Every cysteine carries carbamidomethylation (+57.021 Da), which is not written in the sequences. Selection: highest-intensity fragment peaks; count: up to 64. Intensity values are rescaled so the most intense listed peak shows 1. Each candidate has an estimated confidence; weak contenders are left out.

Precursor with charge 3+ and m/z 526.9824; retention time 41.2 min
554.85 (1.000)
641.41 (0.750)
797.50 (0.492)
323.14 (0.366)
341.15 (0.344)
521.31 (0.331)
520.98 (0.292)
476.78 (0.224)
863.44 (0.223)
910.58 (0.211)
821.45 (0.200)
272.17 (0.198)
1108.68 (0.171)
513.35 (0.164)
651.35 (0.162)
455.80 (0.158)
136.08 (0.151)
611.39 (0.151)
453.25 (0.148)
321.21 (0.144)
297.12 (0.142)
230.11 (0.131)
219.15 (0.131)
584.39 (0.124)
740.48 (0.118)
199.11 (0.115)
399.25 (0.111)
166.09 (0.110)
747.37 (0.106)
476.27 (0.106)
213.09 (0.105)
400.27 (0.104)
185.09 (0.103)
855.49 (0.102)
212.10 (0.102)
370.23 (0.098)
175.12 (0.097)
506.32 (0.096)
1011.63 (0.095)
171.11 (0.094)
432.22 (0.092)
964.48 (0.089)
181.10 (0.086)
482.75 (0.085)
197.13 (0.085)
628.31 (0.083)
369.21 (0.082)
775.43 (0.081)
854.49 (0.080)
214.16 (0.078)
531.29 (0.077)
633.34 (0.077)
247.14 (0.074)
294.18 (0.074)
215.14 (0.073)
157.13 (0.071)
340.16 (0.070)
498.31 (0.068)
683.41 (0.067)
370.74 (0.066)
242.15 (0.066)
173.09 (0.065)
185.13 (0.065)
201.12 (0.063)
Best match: QTQLPTLGVGALKPR (very high)
Modified residues: none; Cleavages seen: 13 of 14; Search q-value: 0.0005; Neutral mass: 1577.925 Da; Specificity: one end was not made by the enzyme; Order not fixed by the main ion series: Q1-T2
Peak identities:
554.85 (1.000) "y11^2+"
641.41 (0.750) "y6"
797.50 (0.492) "y8"
323.14 (0.366) "?"
341.15 (0.344) "b3-NH3"
521.31 (0.331) "prec-H2O^3+ 13C"
520.98 (0.292) "prec-H2O^3+"
476.78 (0.224) "?"
863.44 (0.223) "?"
910.58 (0.211) "y9"
821.45 (0.200) "b8-H2O"
272.17 (0.198) "y2"
1108.68 (0.171) "y11"
513.35 (0.164) "y4"
651.35 (0.162) "b6-H2O"
455.80 (0.158) "y9^2+"
136.08 (0.151) "?"
611.39 (0.151) "y12^2+"
453.25 (0.148) "b4-H2O"
321.21 (0.144) "y6^2+"
297.12 (0.142) "?"
230.11 (0.131) "b2"
219.15 (0.131) "?"
584.39 (0.124) "y5"
740.48 (0.118) "y7"
199.11 (0.115) "int PT"
399.25 (0.111) "y8^2+"
166.09 (0.110) "?"
747.37 (0.106) "?"
476.27 (0.106) "?"
213.09 (0.105) "b2-NH3"
400.27 (0.104) "y3"
185.09 (0.103) "?"
855.49 (0.102) "?"
212.10 (0.102) "b2-H2O"
370.23 (0.098) "?"
175.12 (0.097) "y1"
506.32 (0.096) "y10^2+"
1011.63 (0.095) "y10"
171.11 (0.094) "int LG"
432.22 (0.092) "?"
964.48 (0.089) "?"
181.10 (0.086) "int PT-H2O"
482.75 (0.085) "?"
197.13 (0.085) "int TL-H2O"
628.31 (0.083) "?"
369.21 (0.082) "int PTLG"
775.43 (0.081) "?"
854.49 (0.080) "?"
214.16 (0.078) "int QL-CO"
531.29 (0.077) "?"
633.34 (0.077) "?"
247.14 (0.074) "?"
294.18 (0.074) "?"
215.14 (0.073) "int TL"
157.13 (0.071) "int AL-CO"
340.16 (0.070) "b3-H2O"
498.31 (0.068) "?"
683.41 (0.067) "?"
370.74 (0.066) "y7^2+"
242.15 (0.066) "int QL"
173.09 (0.065) "?"
185.13 (0.065) "int AL"
201.12 (0.063) "?"

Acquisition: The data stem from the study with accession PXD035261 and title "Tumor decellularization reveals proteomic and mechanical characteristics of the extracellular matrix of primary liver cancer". The sample comes from Homo sapiens. Decellularized ECM scaffolds homogenized, reduced (DTT), alkylated (CAA), deglycosylated (PNGase F), trypsin digested in SDC, C18 stage-tip desalted; nanoLC-MS/MS on ReproSil C18, 90 min gradient, Orbitrap Fusion Lumos, positive mode, DDA with HCD. The protein sample was treated with trypsin for digestion. Acquisition details: instrument Orbitrap Fusion Lumos, fragmentation HCD.